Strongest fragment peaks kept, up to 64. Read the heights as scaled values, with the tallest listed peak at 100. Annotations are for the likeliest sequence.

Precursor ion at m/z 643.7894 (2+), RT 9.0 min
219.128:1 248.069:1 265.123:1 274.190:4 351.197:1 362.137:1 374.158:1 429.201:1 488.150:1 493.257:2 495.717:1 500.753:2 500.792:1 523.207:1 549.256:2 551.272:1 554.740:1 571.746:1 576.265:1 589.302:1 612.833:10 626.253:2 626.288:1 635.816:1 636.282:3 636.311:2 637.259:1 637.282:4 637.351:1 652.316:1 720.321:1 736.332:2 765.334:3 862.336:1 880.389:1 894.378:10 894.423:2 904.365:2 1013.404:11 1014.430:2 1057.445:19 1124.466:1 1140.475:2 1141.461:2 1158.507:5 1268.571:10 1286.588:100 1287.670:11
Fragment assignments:
274.190 → y2
549.256 → y4
636.282 → y5
765.334 → y6
894.378 → y7
1057.445 → y8
1013.404 → b8
1140.475 → y9-H2O
1141.461 → y9-NH3
1286.588 → precursor
Peptide call: KTYEESC[Carbamidomethyl]DVR
Reliability: 0.99
Modifications: carbamidomethylation on C7 | Calculated monoisotopic mass: 1285.5609 Da | Mass error: +2.6 ppm | Cleavages seen: 6 of 9 | Observed mass: 1285.564 Da | Order taken from the database: K1-T2, C7-D8, V9-R10

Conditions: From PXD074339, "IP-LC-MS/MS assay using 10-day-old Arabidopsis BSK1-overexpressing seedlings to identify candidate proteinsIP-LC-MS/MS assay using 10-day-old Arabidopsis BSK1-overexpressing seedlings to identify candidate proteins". The specimen is from Arabidopsis thaliana. Sample conditions: material: seedlings; time: 10 days; extract: anti-GFP immunoprecipitation. Proteins were subjected to digestion with trypsin. Which instrument and fragmentation? timsTOF Pro and CID.